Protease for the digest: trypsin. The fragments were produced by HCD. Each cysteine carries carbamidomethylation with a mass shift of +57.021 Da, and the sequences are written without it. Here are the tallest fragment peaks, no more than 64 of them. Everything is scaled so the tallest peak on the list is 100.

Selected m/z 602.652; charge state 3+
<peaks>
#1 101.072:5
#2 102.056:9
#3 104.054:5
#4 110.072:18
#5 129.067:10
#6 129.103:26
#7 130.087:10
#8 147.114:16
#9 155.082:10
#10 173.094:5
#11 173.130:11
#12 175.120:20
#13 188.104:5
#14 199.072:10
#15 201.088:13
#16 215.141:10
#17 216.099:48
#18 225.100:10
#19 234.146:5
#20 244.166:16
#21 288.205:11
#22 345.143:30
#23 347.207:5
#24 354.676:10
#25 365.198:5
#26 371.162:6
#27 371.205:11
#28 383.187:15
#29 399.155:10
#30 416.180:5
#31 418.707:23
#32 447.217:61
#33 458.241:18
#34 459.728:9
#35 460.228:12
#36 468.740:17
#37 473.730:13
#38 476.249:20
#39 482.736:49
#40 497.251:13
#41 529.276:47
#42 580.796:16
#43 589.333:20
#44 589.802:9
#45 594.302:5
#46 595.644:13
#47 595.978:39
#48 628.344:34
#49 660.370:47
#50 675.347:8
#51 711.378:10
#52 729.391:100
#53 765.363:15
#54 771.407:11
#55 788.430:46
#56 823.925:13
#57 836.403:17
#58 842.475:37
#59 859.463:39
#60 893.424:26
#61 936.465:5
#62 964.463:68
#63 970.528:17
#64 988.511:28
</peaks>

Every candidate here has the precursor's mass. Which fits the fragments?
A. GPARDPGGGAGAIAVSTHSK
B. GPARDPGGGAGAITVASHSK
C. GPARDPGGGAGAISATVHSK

Answer: B

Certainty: 0.99
Peak labels:
y1: 147.114
y2: 234.146
y3: 371.205
y4: 458.241
y5: 529.276
y6: 628.344
y7: 729.391
y7 2+: 365.198
y8: 842.475
y10: 970.528
b2: 155.082
b5: 497.251
b6: 594.302
b8 2+: 354.676
b9: 765.363
b9 2+: 383.187
b10: 836.403
b10 2+: 418.707
b11: 893.424
b11 2+: 447.217
b12: 964.463
b12 2+: 482.736
b14 2+: 589.802
y1-H2O: 129.103
y1-NH3: 130.087
y7-H2O: 711.378
b12-H2O 2+: 473.730
b14-H2O 2+: 580.796
a12: 936.465
int. GA-CO: 101.072
int. GA: 129.067
int. IT: 215.141
int. SH: 225.100
immonium H: 110.072